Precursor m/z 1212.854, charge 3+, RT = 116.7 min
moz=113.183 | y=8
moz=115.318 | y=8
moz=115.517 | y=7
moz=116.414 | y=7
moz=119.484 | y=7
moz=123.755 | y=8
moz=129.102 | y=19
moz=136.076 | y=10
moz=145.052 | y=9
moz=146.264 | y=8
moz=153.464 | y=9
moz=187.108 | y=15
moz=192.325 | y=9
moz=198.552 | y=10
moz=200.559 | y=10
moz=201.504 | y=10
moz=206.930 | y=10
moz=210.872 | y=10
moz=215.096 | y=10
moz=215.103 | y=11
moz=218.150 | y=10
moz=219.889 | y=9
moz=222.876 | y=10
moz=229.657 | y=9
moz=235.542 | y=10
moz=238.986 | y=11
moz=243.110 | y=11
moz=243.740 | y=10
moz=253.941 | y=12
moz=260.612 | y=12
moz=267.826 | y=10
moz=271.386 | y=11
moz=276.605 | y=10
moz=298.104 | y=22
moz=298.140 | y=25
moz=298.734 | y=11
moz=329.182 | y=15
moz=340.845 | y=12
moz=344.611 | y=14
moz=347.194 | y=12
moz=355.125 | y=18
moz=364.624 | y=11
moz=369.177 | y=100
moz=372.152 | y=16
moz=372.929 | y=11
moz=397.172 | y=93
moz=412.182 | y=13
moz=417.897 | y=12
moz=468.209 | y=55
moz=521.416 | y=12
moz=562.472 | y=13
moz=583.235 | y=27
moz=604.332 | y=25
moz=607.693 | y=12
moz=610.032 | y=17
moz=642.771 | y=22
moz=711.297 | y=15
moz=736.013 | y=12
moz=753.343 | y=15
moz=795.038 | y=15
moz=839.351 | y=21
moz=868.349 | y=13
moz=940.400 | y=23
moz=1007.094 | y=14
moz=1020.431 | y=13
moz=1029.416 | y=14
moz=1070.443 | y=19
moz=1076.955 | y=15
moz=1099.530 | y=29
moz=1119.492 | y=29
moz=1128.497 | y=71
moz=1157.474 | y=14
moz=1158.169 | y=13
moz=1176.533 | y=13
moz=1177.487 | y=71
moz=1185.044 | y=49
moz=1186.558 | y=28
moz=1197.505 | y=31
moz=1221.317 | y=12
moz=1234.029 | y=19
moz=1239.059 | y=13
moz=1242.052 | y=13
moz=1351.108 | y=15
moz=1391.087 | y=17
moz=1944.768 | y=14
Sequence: (-17.03)-QADVADQQTTELPAENGETENQSPAS(+79.97)EEEKEAK, fairly confident, 90%
PTMs: cyclisation to pyroglutamate on the N-terminus and phosphorylation on S26
Cleavages seen: 15 of 32
Species: Mus musculus
Order taken from the database: Q1-D3, T10-E11, P13-Q22, P24-A25, S26-E28, E29-K30, A32-K33
Fragment ions:
218.150,y2 +AK
347.194,y3 +E
604.332,y5 +EK
1029.416,y8 +S(+79.97)EE
1197.505,y10 +PA
642.771,y11²⁺ +S
1177.487,y21²⁺
1234.029,y22²⁺ +L
298.104,b3 +(-17.03)-QAD
397.172,b4 +V
468.209,b5 +A
583.235,b6 +D
711.297,b7 +Q
839.351,b8 +Q
940.400,b9 +T
129.102,y1-H2O
329.182,y3-H2O
1099.530,y10-H3PO4
1186.558,y11-H3PO4
1128.497,y21-H3PO4²⁺
1185.044,y22-H3PO4²⁺
1391.087,y25-NH3²⁺
369.177,a4
187.108,internal DV-CO
215.103,internal DV
243.110,internal NQ
298.140,internal PAE
372.152,internal DQQ
412.182,internal PAEN

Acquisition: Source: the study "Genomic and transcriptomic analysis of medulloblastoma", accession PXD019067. The origin of the sample is Mus musculus. The proteins underwent trypsin digestion. The measurements were made on LTQ Orbitrap Elite.